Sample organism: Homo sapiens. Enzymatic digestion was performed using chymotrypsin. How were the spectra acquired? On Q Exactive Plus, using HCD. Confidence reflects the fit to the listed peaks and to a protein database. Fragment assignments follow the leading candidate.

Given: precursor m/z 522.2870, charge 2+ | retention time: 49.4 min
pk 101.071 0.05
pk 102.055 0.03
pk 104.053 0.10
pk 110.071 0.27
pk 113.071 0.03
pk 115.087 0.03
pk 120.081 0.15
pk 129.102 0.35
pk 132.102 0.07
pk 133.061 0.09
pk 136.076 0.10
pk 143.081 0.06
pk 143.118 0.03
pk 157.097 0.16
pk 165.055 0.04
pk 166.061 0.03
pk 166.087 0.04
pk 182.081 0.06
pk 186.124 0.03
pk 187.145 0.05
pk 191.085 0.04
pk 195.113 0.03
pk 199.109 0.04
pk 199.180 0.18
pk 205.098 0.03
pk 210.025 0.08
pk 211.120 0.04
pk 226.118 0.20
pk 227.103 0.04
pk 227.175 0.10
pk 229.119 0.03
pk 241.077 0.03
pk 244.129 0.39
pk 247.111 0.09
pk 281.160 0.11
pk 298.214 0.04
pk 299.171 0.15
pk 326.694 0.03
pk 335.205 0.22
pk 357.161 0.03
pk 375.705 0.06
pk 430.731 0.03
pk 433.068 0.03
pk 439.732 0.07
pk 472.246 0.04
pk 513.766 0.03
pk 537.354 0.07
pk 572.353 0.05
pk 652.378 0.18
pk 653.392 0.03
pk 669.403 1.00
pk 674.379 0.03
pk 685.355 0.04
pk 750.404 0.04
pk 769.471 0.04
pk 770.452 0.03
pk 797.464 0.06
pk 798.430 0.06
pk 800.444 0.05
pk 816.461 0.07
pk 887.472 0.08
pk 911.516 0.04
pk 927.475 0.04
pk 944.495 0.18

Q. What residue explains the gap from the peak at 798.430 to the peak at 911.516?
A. A residue mass of 113.084, that of leucine or isoleucine (L/I), matches the observed gap of 113.086.

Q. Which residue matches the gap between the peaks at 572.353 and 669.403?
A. Difference 97.050, in line with proline (P) (residue mass 97.053).

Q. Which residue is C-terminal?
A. Asparagine [N].

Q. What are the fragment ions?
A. y1 +N (133.06) | y5 (572.35) | y6 +P (669.40) | y6++ (335.21) | y7 +M (800.44) | y8 +S (887.47) | y9 +G (944.50) | b2 +VG (157.10) | b3 +S (244.13) | b8 (798.43) | b9 +I (911.52) | y2-NH3 (229.12) | y6-NH3 (652.38) | y6-NH3++ (326.69) | y9-NH3 (927.48) | b3-H2O (226.12) | b4-H2O (357.16) | a2 (129.10) | internal II-CO (199.18) | internal II (227.18) | internal PGRII (537.35) | immonium M (104.05)

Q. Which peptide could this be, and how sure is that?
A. VGSMPGRIIN, 0.99

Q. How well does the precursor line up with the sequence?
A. Expected m/z 522.2870; deviation +0.1 ppm.

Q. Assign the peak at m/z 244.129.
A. m/z 244.129 corresponds to b3, i.e. the first 3 residues (VGS), charge 1+.

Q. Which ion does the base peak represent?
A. That's y6 at m/z 669.403, in other words the last 6 residues (PGRIIN), charge 1+.